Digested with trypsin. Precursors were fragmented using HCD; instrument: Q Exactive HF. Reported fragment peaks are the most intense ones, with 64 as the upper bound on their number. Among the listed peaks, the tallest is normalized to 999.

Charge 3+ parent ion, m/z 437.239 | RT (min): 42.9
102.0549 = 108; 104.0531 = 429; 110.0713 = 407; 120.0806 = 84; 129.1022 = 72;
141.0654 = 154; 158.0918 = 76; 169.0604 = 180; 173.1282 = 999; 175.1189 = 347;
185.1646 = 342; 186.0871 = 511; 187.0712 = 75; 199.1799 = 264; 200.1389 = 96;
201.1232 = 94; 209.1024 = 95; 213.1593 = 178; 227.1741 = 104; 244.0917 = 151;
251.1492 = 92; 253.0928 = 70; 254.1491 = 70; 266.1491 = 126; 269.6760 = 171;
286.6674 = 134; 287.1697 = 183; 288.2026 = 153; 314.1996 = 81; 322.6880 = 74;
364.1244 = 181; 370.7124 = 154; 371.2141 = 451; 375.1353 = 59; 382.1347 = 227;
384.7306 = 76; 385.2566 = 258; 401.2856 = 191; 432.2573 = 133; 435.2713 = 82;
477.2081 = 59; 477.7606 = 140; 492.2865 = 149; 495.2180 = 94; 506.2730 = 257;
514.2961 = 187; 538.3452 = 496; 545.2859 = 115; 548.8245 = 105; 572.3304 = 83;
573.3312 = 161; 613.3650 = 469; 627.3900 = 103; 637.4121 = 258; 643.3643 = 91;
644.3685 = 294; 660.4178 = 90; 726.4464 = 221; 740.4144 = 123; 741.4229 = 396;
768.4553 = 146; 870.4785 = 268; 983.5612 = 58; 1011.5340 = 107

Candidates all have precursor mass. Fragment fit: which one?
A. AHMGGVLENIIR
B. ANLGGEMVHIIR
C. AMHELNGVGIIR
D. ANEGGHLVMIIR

The answer is B, ANLGGEMVHIIR.

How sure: 0.99
Fragment annotation: y1 175.12, y2 288.20, y3 401.29, y4 538.35, y4²⁺ 269.68, y5 637.41, y6 768.46, y6²⁺ 384.73, y8²⁺ 477.76, y9 1011.53, y9²⁺ 506.27, b2 186.09, b2-NH3 169.06, a2 158.09, internal-GGE 244.09, internal-GGEM 375.14, immonium E 102.05, immonium M 104.05, immonium H 110.07